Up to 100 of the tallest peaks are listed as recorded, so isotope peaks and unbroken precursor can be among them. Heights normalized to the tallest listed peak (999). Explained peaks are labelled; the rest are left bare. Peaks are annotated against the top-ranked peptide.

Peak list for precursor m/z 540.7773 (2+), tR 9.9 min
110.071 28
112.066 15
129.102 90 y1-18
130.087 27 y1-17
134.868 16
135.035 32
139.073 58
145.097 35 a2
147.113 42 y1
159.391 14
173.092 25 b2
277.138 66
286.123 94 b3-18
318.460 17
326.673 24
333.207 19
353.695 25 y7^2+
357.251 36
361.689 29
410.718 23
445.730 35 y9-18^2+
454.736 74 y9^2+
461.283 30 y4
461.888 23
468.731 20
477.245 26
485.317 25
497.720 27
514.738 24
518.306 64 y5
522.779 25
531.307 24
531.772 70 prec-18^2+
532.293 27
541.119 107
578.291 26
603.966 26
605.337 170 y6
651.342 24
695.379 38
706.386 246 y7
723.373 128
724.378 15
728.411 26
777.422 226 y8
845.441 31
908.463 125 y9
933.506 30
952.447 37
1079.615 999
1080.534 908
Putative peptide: ATMATSGSARK [firm, 99%]
PTMs: none; Chemical formula: C42H77N15O16S; Matched intensity: 32%; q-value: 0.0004; Species: Homo sapiens

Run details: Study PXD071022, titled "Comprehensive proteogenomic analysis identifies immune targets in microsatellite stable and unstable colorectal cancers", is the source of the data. Source organism: Homo sapiens. The sample: material: primary tumor tissue (colon); clinical group: colorectal adenocarcinoma; extract: HLA class I peptides (W6/32 immunoprecipitation). No enzymatic digestion preceded the measurement of these peptides. Which instrument? Orbitrap Ascend.